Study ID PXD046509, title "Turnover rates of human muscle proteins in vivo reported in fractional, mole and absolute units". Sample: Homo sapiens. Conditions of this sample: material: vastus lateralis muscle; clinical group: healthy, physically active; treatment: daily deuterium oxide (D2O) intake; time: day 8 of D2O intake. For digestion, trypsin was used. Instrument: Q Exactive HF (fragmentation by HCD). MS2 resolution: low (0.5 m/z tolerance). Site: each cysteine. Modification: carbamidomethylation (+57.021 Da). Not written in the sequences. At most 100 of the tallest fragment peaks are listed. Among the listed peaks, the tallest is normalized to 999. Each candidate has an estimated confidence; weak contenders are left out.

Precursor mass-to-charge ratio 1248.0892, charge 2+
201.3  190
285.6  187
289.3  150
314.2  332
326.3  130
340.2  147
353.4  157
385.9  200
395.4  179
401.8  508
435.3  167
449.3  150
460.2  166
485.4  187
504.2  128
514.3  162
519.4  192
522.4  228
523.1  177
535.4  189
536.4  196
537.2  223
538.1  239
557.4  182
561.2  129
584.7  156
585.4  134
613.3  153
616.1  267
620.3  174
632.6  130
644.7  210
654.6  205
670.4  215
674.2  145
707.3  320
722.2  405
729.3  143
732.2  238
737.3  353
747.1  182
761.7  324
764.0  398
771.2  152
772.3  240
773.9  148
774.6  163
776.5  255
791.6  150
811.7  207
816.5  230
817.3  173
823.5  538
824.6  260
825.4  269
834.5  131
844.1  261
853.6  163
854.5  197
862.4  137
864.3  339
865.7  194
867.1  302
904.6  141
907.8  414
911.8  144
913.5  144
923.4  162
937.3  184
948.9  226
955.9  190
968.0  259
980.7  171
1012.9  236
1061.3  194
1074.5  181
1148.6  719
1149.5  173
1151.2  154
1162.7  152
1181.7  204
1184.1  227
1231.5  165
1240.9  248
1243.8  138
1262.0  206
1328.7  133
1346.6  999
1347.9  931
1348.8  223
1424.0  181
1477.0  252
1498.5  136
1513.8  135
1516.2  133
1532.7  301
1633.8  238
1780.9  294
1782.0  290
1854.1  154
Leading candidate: VLTVACAFTGEPTPEVTWSCGGR (prob. 99%)
PTMs: only the fixed ones
Chemical formula: C108H167N29O35S2
Calculated monoisotopic mass: 2494.1621 Da
Error: +0.7 ppm
Bond coverage: 11 of 22
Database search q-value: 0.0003
Stretches of unproven order: V1-T3, V4-A7, G10-E11, P12-T13, P14-V16, G21-R23
Explained peaks: 289.3 y3, 314.2 b3, 395.4 b4-H2O, 449.3 y4, 536.4 y5, 722.2 y6, 823.5 y7, 824.6 y7 isotope, 834.5 a8, 862.4 b8, 904.6 y8-H2O, 1148.6 y10, 1346.6 y12, 1347.9 b13, 1348.8 b13 isotope, 1532.7 y14, 1633.8 y15, 1780.9 y16, 1782.0 y16 isotope